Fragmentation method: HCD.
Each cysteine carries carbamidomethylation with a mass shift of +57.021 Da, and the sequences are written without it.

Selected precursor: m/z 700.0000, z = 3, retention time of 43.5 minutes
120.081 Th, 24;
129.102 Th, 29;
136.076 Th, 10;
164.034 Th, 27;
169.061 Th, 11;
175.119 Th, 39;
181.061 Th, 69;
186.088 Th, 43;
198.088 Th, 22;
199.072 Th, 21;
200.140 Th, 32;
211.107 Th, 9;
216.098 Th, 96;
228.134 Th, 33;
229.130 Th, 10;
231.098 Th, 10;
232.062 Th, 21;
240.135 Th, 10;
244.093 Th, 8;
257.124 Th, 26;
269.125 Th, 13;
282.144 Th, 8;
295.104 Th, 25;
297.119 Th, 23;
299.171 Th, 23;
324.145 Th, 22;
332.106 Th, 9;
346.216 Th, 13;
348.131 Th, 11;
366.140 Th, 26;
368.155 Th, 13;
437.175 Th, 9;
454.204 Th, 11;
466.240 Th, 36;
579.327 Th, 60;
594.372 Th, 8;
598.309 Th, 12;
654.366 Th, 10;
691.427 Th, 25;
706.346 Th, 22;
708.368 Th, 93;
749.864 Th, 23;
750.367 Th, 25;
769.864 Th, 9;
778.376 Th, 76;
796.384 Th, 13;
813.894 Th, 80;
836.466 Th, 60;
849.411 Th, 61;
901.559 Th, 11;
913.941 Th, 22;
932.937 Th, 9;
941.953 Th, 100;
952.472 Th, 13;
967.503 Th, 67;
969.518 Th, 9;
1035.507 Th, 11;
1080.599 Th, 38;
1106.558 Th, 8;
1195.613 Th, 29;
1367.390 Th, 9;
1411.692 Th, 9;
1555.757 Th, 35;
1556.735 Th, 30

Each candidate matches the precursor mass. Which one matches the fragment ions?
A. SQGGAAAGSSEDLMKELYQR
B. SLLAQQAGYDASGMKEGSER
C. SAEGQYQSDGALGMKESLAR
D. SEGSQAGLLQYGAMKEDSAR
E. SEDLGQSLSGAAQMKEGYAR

The answer is A, SQGGAAAGSSEDLMKELYQR.

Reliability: confident, 99%
Matched peaks:
ion	m/z
y1+	175.119
y3+	466.240
y4+	579.327
y5+	708.368
y6+	836.466
y7+	967.503
y9+	1195.613
y9++	598.309
y11+	1411.692
y11++	706.346
y12++	749.864
y13+	1555.757
y13++	778.376
y14++	813.894
y15++	849.411
y18++	941.953
b2+	216.098
y13-NH3++	769.864
y18-H2O++	932.937
b2-H2O+	198.088
b2-NH3+	199.072
b6-H2O+	454.204
int. QG	186.088
int. GGAA	257.124
int. SED	332.106
imm Y	136.076
y12++ iso1	750.367